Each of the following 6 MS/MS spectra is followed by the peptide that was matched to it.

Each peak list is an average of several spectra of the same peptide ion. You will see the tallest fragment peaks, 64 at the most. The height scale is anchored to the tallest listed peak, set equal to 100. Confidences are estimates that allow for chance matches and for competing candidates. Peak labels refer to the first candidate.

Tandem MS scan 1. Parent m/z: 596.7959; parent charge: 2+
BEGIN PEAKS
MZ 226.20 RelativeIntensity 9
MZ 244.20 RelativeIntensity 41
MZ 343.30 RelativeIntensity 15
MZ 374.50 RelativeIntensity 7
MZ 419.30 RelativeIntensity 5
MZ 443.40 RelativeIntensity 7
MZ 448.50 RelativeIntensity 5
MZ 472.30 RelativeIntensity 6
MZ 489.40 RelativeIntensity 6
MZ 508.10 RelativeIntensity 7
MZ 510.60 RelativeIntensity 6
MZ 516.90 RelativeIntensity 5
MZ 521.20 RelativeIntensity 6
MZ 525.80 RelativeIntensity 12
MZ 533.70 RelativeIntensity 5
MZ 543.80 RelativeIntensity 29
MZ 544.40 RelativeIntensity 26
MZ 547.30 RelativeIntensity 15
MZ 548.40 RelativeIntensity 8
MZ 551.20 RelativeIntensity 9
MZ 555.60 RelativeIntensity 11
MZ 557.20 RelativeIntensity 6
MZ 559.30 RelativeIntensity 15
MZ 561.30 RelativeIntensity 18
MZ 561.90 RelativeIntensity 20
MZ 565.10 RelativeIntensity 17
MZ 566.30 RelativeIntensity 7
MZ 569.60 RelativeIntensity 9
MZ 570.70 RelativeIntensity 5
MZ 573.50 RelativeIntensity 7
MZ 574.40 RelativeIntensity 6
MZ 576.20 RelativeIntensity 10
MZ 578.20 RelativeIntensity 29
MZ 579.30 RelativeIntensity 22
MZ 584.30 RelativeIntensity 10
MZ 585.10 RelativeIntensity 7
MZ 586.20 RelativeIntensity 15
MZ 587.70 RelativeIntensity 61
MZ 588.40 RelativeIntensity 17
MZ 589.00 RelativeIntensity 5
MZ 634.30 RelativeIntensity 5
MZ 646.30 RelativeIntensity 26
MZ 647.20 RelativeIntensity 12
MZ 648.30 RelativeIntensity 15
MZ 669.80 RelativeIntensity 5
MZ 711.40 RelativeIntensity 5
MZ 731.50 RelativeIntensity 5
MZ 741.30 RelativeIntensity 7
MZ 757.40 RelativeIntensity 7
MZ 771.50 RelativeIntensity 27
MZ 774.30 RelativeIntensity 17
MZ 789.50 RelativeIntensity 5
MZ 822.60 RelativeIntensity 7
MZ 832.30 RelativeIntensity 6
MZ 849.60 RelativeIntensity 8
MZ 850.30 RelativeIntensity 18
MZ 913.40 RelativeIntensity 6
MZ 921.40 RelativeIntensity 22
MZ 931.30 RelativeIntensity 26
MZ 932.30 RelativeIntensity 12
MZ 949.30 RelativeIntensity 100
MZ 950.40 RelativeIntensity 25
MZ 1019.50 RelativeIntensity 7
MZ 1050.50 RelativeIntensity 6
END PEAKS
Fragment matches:
| m/z | ion |
|---|---|
| 244.20 | y2 +PK |
| 343.30 | y3 +V |
| 472.30 | y4 +E |
| 559.30 | y5 +S |
| 646.30 | y6 +S |
| 774.30 | y7 +Q |
| 921.40 | y8 +F |
| 1050.50 | y9 +E |
| 525.80 | y9(2+) |
| 561.30 | y10(2+) +A |
| 419.30 | b4 |
| 547.30 | b5 +Q |
| 634.30 | b6 +S |
| 850.30 | b8 +SE |
| 949.30 | b9 +V |
| 226.20 | y2-18 |
| 757.40 | y7-17 |
| 832.30 | b8-18 |
| 931.30 | b9-18 |
| 587.70 | p-18(2+) |
| 647.20 | y6 M+1 |
| 932.30 | b9-18 M+1 |
| 950.40 | b9 M+1 |
Proposed sequence: AAEFQSSEVPK 99%
Calculated monoisotopic mass: 1191.5772 Da | Share of listed intensity explained: 53% | Source protein: Nucleolar GTP-binding protein 2 (nog2, O14236) | Protein's organism: Schizosaccharomyces pombe | Residues the ladder does not order: P10-K11

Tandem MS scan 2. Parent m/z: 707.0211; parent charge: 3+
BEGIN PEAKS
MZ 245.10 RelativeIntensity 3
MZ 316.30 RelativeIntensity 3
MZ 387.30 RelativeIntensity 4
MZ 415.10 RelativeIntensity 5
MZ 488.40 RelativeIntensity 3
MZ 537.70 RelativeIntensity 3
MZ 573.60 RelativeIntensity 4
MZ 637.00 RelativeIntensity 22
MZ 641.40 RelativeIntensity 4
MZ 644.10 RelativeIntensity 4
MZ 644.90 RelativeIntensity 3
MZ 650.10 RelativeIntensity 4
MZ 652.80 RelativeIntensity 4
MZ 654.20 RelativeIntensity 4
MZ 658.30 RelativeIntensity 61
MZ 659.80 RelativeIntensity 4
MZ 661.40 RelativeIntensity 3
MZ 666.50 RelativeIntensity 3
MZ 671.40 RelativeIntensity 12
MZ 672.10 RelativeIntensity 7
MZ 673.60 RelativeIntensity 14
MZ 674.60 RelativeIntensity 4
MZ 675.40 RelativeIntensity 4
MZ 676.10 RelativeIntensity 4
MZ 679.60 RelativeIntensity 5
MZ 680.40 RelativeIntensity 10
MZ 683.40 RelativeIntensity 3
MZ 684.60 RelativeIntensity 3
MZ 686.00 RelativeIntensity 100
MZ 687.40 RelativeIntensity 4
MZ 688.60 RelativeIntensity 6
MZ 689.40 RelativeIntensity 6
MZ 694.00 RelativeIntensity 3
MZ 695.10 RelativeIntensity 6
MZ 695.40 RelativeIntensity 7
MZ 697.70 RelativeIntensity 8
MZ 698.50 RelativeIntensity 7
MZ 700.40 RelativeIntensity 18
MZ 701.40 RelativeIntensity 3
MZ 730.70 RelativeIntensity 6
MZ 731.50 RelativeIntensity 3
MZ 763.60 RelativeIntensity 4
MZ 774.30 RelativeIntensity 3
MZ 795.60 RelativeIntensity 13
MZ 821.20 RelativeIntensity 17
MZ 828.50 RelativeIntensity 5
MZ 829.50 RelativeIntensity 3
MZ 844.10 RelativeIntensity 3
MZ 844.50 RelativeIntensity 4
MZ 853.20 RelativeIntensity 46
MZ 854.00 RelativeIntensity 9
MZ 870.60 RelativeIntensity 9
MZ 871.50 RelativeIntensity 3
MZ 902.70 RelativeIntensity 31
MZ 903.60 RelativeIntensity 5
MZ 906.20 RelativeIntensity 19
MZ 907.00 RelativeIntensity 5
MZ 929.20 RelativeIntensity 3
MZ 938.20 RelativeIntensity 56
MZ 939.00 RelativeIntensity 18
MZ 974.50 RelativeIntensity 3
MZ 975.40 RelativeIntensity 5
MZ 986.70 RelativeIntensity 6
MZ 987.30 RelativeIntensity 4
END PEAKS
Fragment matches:
| m/z | ion |
|---|---|
| 700.40 | y6 |
| 828.50 | y7 +K |
| 975.40 | y8 +M[Oxidation] |
| 673.60 | y12(2+) |
| 795.60 | y14(2+) +ED |
| 853.20 | y15(2+) +D |
| 902.70 | y16(2+) +V |
| 938.20 | y17(2+) +A |
| 986.70 | y18(2+) +P |
| 658.30 | y18(3+) |
| 316.30 | b3 +FPA |
| 774.30 | b7 |
| 974.50 | b9 +SI |
| 701.40 | y6 M+1 |
| 829.50 | y7 M+1 |
Proposed sequence: FPAVDEDSIAVM[Oxidation]KPNNSLR 99%
Calculated monoisotopic mass: 2118.0416 Da | Share of listed intensity explained: 41% | Source protein: Probable ADP-ribosylation factor-binding protein C1F3.05 (SPAC1F3.05, Q10410) | Protein's organism: Schizosaccharomyces pombe | Residues the ladder does not order: E6-D7, S8-I9, A10-V11, P14-R19

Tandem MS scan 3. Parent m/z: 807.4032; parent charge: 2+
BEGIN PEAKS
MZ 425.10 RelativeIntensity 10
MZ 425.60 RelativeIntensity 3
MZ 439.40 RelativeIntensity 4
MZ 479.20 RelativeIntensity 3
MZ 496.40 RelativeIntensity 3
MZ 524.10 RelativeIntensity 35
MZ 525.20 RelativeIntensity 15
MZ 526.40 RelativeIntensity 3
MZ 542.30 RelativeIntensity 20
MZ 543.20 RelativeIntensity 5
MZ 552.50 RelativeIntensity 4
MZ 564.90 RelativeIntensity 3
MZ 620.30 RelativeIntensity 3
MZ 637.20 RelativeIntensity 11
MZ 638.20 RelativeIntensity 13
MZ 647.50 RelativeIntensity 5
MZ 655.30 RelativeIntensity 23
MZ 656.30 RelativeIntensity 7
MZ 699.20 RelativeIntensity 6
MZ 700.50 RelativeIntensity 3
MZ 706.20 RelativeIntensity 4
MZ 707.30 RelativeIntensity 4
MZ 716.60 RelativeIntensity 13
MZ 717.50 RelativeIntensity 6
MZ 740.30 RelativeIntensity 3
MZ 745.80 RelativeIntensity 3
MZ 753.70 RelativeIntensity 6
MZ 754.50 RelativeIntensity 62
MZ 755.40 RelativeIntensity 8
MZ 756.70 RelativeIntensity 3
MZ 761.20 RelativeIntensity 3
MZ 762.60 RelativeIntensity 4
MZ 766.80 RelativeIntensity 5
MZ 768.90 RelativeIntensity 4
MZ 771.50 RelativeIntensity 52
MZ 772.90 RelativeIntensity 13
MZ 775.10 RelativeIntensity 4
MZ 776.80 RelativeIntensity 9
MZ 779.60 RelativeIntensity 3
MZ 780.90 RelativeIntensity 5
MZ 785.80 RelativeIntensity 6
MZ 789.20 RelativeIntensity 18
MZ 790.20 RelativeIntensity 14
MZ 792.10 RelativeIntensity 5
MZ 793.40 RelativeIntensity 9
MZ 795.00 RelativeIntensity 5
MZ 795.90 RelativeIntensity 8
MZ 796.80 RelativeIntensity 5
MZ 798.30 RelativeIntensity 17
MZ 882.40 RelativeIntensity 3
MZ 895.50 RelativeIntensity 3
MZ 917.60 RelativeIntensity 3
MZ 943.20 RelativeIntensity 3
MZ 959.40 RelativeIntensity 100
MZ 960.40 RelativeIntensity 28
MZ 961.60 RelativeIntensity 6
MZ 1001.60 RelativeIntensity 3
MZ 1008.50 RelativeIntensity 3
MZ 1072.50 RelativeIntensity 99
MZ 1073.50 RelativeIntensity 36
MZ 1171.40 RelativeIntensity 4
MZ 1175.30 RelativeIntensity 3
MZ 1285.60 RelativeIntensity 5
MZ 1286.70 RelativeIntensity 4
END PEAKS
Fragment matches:
| m/z | ion |
|---|---|
| 699.20 | y5 |
| 959.40 | y7 +PY |
| 1072.50 | y8 +L |
| 1285.60 | y10 +NV |
| 542.30 | b5 |
| 655.30 | b6 +L |
| 425.10 | b4-18 |
| 524.10 | b5-18 |
| 637.20 | b6-18 |
| 638.20 | b6-17 |
| 798.30 | p-18(2+) |
| 543.20 | b5 M+1 |
| 656.30 | b6 M+1 |
| 960.40 | y7 M+1 |
| 1073.50 | y8 M+1 |
| 1286.70 | y10 M+1 |
Proposed sequence: EAQNVLPYM[Oxidation]ITYR 99%
Calculated monoisotopic mass: 1612.7919 Da | Share of listed intensity explained: 53% | Source protein: Uncharacterized NOC2 family protein C1142.04 (SPAC1142.04, Q9P7G0) | Protein's organism: Schizosaccharomyces pombe | Residues the ladder does not order: E1-Q3, N4-V5, P7-Y8, M9-R13

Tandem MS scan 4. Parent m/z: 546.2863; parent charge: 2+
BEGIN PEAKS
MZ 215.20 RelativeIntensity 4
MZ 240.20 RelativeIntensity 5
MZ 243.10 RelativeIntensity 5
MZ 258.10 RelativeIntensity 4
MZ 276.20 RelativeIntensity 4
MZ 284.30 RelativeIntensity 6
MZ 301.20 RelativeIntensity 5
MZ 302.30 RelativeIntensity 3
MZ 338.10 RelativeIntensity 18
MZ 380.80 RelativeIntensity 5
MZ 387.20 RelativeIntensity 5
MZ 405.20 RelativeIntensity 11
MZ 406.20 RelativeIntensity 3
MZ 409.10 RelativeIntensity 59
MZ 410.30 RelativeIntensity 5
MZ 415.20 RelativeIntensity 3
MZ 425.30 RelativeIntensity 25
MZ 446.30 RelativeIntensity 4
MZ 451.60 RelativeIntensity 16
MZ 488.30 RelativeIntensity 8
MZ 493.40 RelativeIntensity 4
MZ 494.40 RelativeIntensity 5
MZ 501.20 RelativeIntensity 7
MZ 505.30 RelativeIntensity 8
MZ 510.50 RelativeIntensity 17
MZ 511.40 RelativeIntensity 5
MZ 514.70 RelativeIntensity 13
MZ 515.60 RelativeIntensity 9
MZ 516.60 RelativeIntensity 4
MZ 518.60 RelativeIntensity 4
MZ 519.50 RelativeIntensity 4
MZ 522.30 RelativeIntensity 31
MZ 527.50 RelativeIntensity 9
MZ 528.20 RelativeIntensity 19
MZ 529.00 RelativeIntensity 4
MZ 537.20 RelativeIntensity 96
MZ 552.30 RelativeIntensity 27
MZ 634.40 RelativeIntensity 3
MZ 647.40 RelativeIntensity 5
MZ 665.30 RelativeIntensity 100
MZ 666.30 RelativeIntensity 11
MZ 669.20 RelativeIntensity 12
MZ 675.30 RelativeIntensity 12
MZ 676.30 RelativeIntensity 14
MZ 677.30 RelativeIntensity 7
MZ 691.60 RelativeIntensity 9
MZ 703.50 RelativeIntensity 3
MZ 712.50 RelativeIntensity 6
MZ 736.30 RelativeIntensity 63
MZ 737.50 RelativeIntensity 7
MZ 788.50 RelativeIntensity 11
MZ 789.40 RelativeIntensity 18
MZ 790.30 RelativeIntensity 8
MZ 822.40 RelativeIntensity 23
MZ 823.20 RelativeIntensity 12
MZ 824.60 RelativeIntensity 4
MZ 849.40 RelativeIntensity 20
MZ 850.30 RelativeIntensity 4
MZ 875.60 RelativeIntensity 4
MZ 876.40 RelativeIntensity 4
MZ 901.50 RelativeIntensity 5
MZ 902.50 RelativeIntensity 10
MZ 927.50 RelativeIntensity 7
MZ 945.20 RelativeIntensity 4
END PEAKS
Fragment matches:
| m/z | ion |
|---|---|
| 276.20 | y2 +EK |
| 405.20 | y3 +E |
| 552.30 | y4 +M[Oxidation] |
| 665.30 | y5 +L |
| 736.30 | y6 +A |
| 849.40 | y7 +L |
| 425.30 | y7(2+) |
| 243.10 | b2 +EL |
| 258.10 | y2-18 |
| 387.20 | y3-18 |
| 338.10 | b3-18 |
| 522.30 | b5-18 |
| 927.50 | b8-18 |
| 215.20 | a2 |
| 537.20 | p-18(2+) |
| 406.20 | y3 M+1 |
| 666.30 | y5 M+1 |
| 850.30 | y7 M+1 |
Proposed sequence: ELLALM[Oxidation]EEK 99%
Calculated monoisotopic mass: 1090.5580 Da | Share of listed intensity explained: 52% | Source protein: Orotidine 5'-phosphate decarboxylase (ura4, P14965) | Protein's organism: Schizosaccharomyces pombe | Residues the ladder does not order: E1-L2, E8-K9

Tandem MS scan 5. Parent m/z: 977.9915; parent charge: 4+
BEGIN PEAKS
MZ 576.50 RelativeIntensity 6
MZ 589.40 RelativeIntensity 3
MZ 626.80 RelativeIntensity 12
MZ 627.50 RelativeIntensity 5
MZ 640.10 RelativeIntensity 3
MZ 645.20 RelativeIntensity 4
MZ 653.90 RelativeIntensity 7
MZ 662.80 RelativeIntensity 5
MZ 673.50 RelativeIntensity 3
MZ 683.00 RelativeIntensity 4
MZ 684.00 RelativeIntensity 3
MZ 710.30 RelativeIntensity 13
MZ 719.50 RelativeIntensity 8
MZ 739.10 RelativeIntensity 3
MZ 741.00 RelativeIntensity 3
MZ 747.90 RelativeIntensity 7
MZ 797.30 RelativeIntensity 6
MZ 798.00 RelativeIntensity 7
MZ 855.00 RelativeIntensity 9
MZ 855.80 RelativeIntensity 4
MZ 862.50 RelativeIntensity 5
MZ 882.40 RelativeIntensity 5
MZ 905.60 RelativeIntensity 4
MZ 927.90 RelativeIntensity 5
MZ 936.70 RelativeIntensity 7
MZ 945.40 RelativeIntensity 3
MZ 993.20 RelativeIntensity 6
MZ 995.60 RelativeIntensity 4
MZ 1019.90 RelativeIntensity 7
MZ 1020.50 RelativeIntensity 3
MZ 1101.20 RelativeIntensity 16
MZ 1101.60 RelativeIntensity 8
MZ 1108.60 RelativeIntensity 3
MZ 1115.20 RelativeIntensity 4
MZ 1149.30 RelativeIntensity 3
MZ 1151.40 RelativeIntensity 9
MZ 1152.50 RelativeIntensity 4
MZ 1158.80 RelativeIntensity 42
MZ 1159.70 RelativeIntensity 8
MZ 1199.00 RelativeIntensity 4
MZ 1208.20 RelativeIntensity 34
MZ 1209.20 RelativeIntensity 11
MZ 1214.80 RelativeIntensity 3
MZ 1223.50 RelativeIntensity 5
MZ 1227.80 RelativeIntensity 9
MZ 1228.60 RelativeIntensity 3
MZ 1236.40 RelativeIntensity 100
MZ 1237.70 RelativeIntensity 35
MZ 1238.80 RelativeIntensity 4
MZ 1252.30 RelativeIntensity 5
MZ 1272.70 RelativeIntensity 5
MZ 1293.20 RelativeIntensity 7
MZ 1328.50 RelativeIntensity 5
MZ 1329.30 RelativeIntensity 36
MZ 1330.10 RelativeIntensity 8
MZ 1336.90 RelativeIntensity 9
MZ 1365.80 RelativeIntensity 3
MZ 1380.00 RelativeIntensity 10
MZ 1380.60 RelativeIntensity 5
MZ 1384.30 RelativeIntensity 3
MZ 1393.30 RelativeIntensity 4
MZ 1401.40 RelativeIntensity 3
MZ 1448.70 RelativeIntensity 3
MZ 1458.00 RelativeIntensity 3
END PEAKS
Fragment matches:
| m/z | ion |
|---|---|
| 1151.40 | y10 |
| 626.80 | y11(2+) +T |
| 1365.80 | y12 +L |
| 1101.20 | y19(2+) |
| 1208.20 | y21(2+) +VD |
| 1236.40 | y22(2+) +G |
| 1293.20 | y23(2+) +I |
| 1336.90 | y24(2+) +S |
| 1401.40 | y25(2+) +E |
| 882.40 | b8 |
| 995.60 | b9 +I |
| 1108.60 | b10 +L |
| 1237.70 | b11 +E |
| 855.00 | b16(2+) |
| 936.70 | b17(2+) +Y |
| 993.20 | b18(2+) +I |
| 1115.20 | b20(2+) +DE |
| 1272.70 | b23(2+) +SEV |
| 1329.30 | b24(2+) +L |
| 1380.00 | b25(2+) +T |
| 1227.80 | y22-18(2+) |
| 1158.80 | b21(2+) or y20(2+) |
| 1152.50 | y10 M+1 |
| 1238.80 | b11 M+1 |
Proposed sequence: IGHFVEAQILESIGVDYIDESEVLTPADDINHIEK 99%
Calculated monoisotopic mass: 3907.9367 Da | Share of listed intensity explained: 66% | Source protein: Probable pyridoxal 5'-phosphate synthase subunit PDX1 (snz1, O14027) | Protein's organism: Schizosaccharomyces pombe | Residues the ladder does not order: I1-Q8, V15-D16, D19-E20, S21-V23, P26-K35

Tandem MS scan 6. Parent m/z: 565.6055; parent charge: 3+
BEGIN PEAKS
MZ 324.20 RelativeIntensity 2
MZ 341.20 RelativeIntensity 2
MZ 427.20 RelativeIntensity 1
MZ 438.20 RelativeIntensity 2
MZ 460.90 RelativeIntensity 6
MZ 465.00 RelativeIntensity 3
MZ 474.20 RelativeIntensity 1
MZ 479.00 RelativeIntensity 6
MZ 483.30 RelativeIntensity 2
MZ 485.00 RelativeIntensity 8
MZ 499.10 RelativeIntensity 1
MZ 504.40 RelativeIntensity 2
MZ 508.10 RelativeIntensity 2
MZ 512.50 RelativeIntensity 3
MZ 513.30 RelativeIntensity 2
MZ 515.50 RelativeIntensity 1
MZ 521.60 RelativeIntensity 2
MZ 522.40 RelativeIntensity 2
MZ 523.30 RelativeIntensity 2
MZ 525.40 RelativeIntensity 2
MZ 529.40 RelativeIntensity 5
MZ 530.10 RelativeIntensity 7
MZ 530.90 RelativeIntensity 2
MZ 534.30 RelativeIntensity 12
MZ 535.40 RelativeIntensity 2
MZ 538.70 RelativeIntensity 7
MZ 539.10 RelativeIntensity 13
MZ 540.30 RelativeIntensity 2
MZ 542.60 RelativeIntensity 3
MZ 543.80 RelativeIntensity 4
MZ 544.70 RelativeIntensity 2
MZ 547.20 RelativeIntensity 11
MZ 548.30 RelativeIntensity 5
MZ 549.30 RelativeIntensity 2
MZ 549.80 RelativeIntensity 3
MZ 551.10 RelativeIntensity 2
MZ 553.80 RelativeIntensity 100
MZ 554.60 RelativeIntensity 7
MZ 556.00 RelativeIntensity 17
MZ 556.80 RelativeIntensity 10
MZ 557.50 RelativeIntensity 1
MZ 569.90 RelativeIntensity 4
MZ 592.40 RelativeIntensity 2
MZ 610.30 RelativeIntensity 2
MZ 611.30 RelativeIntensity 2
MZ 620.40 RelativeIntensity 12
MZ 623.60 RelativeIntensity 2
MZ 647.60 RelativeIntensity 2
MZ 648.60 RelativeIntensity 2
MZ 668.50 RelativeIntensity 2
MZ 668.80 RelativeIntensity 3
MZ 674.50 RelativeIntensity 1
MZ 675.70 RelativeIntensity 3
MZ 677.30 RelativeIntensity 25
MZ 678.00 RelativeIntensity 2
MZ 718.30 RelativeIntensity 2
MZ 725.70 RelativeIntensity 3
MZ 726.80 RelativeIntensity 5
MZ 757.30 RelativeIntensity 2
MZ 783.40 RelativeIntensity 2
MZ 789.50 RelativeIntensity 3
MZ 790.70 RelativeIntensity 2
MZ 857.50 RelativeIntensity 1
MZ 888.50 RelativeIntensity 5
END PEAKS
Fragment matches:
| m/z | ion |
|---|---|
| 460.90 | y8(2+) |
| 569.90 | y10(2+) +AF |
| 620.40 | y11(2+) +T |
| 677.30 | y12(2+) +N |
| 726.80 | y13(2+) +V |
| 324.20 | b3-18 |
| 539.10 | b5-18 |
| 485.00 | y13(3+) or b9(2+) |
Proposed sequence: ELVNTAFHGDTDFTK 99%
Calculated monoisotopic mass: 1693.7948 Da | Share of listed intensity explained: 21% | Source protein: Cullin-1 (cul1, O13790) | Protein's organism: Schizosaccharomyces pombe | Residues the ladder does not order: E1-L2, A6-F7, H8-K15

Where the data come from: Origin (species): Schizosaccharomyces pombe. Fragmentation mode: CID. Fragment tolerance: 0.5 m/z.